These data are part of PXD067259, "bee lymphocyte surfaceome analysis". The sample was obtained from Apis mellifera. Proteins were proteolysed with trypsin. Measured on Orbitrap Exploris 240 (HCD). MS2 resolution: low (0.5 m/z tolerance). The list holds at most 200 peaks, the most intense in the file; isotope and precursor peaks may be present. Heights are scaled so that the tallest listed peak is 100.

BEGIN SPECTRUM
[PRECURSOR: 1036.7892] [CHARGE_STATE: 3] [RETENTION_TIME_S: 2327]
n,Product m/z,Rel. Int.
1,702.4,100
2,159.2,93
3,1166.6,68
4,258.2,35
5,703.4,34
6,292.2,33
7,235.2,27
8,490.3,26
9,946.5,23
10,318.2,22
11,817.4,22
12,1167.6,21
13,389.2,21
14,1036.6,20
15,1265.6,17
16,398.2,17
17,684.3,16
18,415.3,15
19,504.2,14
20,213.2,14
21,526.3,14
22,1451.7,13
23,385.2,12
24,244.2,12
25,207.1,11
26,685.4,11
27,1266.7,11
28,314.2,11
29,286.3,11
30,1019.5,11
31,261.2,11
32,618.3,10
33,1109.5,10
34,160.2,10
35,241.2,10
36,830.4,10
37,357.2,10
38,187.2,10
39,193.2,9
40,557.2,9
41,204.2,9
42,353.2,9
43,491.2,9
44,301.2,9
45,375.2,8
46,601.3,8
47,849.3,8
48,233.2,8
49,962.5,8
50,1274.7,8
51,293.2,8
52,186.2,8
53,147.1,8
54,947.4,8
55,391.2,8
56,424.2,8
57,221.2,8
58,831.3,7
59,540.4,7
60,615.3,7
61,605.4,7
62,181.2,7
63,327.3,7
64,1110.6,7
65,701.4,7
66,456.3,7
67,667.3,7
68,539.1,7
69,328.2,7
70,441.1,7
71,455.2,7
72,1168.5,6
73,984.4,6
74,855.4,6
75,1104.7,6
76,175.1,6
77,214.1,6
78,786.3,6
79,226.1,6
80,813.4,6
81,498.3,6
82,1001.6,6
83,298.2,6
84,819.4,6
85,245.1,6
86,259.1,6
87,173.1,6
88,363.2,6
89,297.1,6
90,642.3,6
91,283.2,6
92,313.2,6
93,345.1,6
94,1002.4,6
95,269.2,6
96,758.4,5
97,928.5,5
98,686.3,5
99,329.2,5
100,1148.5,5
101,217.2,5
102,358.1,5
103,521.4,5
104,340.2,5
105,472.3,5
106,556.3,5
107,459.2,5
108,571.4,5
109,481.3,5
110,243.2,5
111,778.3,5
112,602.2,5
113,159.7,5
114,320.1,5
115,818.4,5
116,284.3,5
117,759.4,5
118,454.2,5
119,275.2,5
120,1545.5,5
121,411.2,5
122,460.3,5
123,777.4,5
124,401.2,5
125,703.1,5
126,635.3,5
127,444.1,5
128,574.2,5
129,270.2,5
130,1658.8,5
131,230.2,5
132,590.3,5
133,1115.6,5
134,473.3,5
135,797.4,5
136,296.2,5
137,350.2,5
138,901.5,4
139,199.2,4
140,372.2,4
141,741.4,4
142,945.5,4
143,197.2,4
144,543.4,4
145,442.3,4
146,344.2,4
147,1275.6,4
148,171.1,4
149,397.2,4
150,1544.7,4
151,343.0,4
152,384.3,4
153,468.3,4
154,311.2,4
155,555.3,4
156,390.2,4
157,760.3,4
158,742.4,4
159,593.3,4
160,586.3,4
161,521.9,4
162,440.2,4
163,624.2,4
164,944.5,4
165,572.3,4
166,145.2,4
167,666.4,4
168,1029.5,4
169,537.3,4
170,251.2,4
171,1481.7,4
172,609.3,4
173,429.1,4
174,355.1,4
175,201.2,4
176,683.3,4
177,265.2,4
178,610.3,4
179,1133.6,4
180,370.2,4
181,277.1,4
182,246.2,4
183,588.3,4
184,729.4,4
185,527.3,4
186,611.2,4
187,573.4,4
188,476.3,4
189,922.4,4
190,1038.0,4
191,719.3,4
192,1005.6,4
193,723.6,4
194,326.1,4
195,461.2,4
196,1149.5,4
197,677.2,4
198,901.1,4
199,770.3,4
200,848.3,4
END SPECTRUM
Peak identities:
- 147.1: y1 +K
- 261.2: y2 +N
- 318.2: y3 +G
- 389.2: y4 +A
- 490.3: y5 +T
- 702.4: y7 +PD
- 817.4: y8 +D
- 946.5: y9 +E
- 1109.5: y10 +Y
- 1166.6: y11 +G
- 1265.6: y12 +V
- 1451.7: y13 +W
- 235.2: b2 +YA
- 398.2: b3 +Y
- 526.3: b4 +Q
- 1029.5: b8
- 1544.7: b14
- 244.2: y2-NH3
- 301.2: y3-NH3
- 472.3: y5-H2O
- 684.3: y7-H2O
- 207.1: a2
- 370.2: a3
- 159.2: W immonium
- 390.2: y4 iso1
- 491.2: y5 iso1
- 527.3: b4 iso1
- 818.4: y8 iso1
- 947.4: y9 iso1
- 1110.6: y10 iso1
- 1167.6: y11 iso1
- 1266.7: y12 iso1
Plausible peptides:
1) YAYQPYNENTGADGIWVGYEDPDTAGNK	99%
Elemental formula: C138H190N34O49 | Monoisotopic mass: 3107.3421 Da | Precursor error: +1.2 ppm | Explained intensity: 37% | Cleavages seen: 17 of 27 | From protein: Chitinase-like protein EN03 isoform X1 (LOC413324, A0A7M7IRR6) | Protein's organism: Apis mellifera | Observed mass: 3107.346 Da | Termini: one end was not made by the enzyme | Residues whose order the peaks leave open: Y1-A2, P5-E8, N9-G14, P22-D23